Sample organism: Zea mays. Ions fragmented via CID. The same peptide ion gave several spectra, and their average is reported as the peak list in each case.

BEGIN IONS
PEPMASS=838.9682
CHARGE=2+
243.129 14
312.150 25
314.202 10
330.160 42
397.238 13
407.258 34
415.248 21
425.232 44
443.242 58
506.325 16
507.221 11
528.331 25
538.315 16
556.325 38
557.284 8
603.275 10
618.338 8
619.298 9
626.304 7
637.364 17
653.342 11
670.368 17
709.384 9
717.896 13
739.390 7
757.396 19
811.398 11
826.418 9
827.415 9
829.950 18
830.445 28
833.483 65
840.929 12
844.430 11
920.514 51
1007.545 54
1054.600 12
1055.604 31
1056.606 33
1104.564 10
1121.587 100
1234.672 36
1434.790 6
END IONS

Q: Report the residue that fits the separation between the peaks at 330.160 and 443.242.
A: The distance between the peaks is 113.082, which fits the residue mass of leucine or isoleucine (L/I), 113.084.

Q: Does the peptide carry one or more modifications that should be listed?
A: No modifications to list.

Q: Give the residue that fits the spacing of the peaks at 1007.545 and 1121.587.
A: Subtraction gives 114.042, which matches the residue mass of asparagine (N) (114.043).

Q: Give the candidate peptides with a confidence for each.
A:
* LESLINSSPVMVFIK	confident, 99%

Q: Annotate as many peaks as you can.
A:
| m/z | ion |
|---|---|
| 243.129 | b2 |
| 312.150 | b3-H2O |
| 314.202 | int. SLI |
| 330.160 | b3 |
| 407.258 | y3 |
| 415.248 | a4 |
| 425.232 | b4-H2O |
| 443.242 | b4 |
| 506.325 | y4 |
| 528.331 | a5 |
| 538.315 | b5-H2O |
| 556.325 | b5 |
| 637.364 | y5 |
| 653.342 | b6-NH3 |
| 670.368 | b6 |
| 709.384 | y13-NH3^2 |
| 717.896 | y13^2 |
| 739.390 | b7-H2O |
| 757.396 | b7 |
| 826.418 | b8-H2O |
| 827.415 | b8-H2O isotope |
| 829.950 | precursor-H2O^2 |
| 830.445 | precursor-NH3^2 |
| 833.483 | y7 |
| 844.430 | b8 |
| 920.514 | y8 |
| 1007.545 | y9 |
| 1104.564 | y10-NH3 |
| 1121.587 | y10 |
| 1234.672 | y11 |
| 1434.790 | y13 |

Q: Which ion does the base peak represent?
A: What appears at m/z 1121.587 is y10, namely the last 10 residues (NSSPVMVFIK), charge 1+.

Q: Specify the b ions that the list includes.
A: b2, b3, b4, b5, b6, b7 and b8.